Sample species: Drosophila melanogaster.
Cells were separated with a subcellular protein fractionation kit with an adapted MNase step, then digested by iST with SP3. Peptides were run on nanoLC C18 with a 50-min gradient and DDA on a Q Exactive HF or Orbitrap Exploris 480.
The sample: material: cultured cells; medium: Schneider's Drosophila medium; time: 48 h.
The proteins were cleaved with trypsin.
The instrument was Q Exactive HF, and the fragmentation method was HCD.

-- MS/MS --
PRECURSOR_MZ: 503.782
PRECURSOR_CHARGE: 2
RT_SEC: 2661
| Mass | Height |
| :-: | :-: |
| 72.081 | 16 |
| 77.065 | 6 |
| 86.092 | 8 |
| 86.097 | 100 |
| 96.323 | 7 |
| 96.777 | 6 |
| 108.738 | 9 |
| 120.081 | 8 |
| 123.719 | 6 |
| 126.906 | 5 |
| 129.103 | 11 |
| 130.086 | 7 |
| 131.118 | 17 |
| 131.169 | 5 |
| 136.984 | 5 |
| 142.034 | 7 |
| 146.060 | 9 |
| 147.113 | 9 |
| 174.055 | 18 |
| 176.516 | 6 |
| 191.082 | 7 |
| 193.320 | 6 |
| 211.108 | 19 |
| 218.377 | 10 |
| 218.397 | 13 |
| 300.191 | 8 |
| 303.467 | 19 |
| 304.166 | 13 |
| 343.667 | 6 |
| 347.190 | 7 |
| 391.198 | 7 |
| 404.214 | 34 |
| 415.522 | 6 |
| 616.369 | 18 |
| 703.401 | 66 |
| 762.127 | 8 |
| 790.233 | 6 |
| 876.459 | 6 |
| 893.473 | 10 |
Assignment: LW(+3.99)SLVGAEK
Match probability: 90%
Elemental formula: C46H75N11O14 | Explained intensity: 57% | Backbone bonds with an ion: 6 of 8 | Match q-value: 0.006 | Source protein: Large ribosomal subunit protein uL15 (RpL27A, P41092) | Location: 79-87 | Protein's organism: Drosophila melanogaster | Order not fixed by the main ion series: L4-V5, A7-E8
Fragment matches:
72.081  imm(V)
86.097  imm(L/I)
129.103  y1-H2O
130.086  y1-NH3
147.113  y1
300.191  int SLV
304.166  b2
347.190  y3
391.198  b3
404.214  y4
616.369  y6
703.401  y7
893.473  y8